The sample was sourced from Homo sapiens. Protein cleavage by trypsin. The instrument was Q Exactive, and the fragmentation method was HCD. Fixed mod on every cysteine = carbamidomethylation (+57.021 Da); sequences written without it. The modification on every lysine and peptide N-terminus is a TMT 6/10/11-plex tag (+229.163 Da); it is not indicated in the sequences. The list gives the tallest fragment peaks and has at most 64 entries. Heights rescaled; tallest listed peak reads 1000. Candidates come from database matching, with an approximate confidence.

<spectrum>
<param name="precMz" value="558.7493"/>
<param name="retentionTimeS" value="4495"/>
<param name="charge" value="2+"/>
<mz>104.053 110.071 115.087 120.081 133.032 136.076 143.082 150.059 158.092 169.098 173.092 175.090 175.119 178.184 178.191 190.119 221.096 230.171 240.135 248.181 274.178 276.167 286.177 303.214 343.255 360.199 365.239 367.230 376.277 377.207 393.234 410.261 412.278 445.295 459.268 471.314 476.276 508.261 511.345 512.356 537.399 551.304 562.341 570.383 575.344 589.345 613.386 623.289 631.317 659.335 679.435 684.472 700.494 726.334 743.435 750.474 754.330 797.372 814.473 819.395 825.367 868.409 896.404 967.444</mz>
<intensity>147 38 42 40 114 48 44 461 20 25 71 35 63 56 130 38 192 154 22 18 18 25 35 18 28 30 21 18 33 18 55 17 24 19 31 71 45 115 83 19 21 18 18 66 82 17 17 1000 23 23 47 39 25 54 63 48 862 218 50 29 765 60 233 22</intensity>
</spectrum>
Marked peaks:
M immonium	104.05
int AA-CO	115.09
Y immonium	136.08
int AA	143.08
y1	150.06
y2	221.10
cleaved tag	230.17
a1	365.24
b1	393.23
b2	508.26
b3	623.29
a4	726.33
b4	754.33
a5	797.37
b5	825.37
a6	868.41
b6	896.40
b7	967.44
Assignment: YDDMAAAM [99%]
Bond coverage: 7 of 7 | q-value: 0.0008